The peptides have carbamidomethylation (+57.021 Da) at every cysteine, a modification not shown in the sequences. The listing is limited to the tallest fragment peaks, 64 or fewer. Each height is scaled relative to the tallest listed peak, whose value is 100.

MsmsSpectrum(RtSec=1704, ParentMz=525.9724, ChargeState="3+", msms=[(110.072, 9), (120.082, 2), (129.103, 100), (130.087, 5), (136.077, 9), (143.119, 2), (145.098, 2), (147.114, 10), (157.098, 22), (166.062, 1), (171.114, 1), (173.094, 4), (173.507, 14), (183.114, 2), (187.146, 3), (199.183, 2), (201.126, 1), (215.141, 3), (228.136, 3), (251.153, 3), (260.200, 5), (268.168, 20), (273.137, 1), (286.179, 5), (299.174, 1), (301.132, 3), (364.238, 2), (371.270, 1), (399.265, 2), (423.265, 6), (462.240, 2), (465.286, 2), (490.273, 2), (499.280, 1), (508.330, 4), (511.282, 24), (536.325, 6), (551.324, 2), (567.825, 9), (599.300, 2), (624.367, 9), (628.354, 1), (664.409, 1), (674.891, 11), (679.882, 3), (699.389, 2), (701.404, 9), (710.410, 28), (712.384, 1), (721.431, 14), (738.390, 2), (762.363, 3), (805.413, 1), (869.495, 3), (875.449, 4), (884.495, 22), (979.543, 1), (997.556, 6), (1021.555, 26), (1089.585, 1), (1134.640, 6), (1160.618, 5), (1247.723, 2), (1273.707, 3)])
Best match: GVATLIHYGLQYLK, probability 99%
Matched intensity: 84%
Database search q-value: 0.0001
Source protein: Ran GTPase-activating protein 1 (RNA1, P11745)
Location: 218-231
Protein's organism: Saccharomyces cerevisiae
Fragment matches: 129.103 -> a2 | 710.410 -> y12++ | 1021.555 -> y8 | 511.282 -> y8++ | 884.495 -> y7 | 157.098 -> b2 | 268.168 -> internal ATL-H2O | 721.431 -> y6 | 674.891 -> y11++ | 147.114 -> y1 | 567.825 -> y9++ | 110.072 -> immonium H | 701.404 -> y12-H2O++ | 624.367 -> y10++ | 136.077 -> immonium Y | 1134.640 -> y9 | 423.265 -> y3 | 260.200 -> y2 | 130.087 -> y1-NH3 | 286.179 -> internal ATL | 173.094 -> internal AT | 187.146 -> internal TL-CO | 215.141 -> internal TL | 228.136 -> b3 | 301.132 -> internal HY | 251.153 -> internal IH | 143.119 -> internal VA-CO | 364.238 -> internal LIH | 551.324 -> y4 | 465.286 -> internal TLIH | 145.098 -> internal AT-CO | 399.265 -> internal ATLI | 462.240 -> internal YGLQ | 1247.723 -> y10 | 273.137 -> internal HY-CO | 171.114 -> internal VA | 664.409 -> y5 | 299.174 -> internal GLQ

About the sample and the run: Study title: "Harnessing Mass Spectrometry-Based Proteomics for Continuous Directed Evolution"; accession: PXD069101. Organism of origin: Saccharomyces cerevisiae. Conditions of this sample: method: nano C18 LC, Orbitrap Fusion DDA, label-free. Enzyme used for proteolysis: trypsin. The data were collected using HCD fragmentation.